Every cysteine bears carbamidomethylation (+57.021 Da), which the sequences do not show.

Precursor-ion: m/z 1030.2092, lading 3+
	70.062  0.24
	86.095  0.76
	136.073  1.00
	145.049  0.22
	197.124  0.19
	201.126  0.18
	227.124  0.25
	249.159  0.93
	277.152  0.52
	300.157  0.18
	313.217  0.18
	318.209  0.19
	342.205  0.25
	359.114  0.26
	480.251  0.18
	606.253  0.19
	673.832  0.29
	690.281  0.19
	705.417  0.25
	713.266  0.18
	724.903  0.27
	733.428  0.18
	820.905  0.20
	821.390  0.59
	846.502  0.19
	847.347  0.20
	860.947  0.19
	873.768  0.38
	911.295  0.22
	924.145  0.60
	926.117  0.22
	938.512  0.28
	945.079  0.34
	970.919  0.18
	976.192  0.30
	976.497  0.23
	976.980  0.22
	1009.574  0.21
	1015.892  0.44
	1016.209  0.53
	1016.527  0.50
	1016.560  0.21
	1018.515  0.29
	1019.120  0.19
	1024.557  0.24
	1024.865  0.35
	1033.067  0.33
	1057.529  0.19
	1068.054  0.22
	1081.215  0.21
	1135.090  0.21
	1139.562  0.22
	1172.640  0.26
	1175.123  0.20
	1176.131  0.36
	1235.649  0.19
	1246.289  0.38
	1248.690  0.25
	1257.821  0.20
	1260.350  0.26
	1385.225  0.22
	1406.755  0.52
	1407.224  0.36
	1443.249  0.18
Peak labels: nothing assigned
Shortlist: not identified

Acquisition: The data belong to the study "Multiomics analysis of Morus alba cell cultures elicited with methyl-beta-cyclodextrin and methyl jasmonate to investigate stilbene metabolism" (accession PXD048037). Organism(s): Morus alba. Recorded for this sample: material: suspension culture cells; extract: total protein, phenol extraction, tryptic digest. Proteins were proteolysed with trypsin. How were the spectra acquired? On 6550 iFunnel Q-TOF LC/MS, using CID.